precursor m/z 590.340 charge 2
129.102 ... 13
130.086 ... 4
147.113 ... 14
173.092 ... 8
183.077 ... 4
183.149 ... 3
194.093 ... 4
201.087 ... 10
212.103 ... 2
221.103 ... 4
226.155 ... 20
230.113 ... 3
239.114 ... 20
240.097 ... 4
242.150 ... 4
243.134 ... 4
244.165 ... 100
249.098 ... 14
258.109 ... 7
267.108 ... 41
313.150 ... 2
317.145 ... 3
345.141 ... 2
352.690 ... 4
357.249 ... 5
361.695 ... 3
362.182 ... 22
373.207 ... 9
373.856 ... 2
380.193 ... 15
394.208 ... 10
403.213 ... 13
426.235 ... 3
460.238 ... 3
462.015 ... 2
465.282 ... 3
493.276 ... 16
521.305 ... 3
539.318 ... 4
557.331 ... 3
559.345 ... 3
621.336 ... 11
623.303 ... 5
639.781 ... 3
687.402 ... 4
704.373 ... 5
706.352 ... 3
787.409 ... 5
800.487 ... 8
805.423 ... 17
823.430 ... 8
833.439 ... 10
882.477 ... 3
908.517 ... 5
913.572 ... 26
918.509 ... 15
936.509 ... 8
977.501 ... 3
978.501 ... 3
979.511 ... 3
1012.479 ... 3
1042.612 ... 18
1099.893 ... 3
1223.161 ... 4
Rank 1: HELIQTTLPK, 99%
Molecular formula: C53H90N14O16
Matched intensity: 76%
Protein: Large ribosomal subunit protein bL17 (rplQ, A0A2K8UDQ4)
Protein positions: 31-40
Protein's organism: Candidatus Thiodictyon
Measured neutral mass: 1178.665 Da
Residues the ladder does not order: none
Identified fragments: 244.17 y2, 267.11 b2, 913.57 y8, 362.18 b3-H2O, 239.11 a2, 226.16 y2-H2O, 1042.61 y9, 805.42 b7-H2O, 493.28 b4, 380.19 b3, 918.51 b8-H2O, 249.10 b2-H2O, 147.11 y1, 129.10 y1-H2O, 403.21 b7-H2O++, 621.34 b5, 823.43 b7, 936.51 b8, 800.49 y7, 357.25 y3, 704.37 b6-H2O, 908.52 a8, 130.09 y1-NH3, 687.40 y6, 242.15 int IQ, 352.69 b6-H2O++, 243.13 int EL, 465.28 a4, 230.11 int QT, 361.70 b6++, 559.35 y5, 212.10 int QT-H2O

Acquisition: The origin of the sample is Candidatus Thiodictyon syntrophicum str. Cad16. Sample details: strain: Cad16T; genome: GCA_002813775.1; material: cells from in situ dialysis bag culture; medium: autotrophic Pfennig's medium II; setting: Lake Cadagno chemocline, in situ. The protein sample was treated with trypsin for digestion. The spectra come from Q Exactive, and fragmentation was by HCD.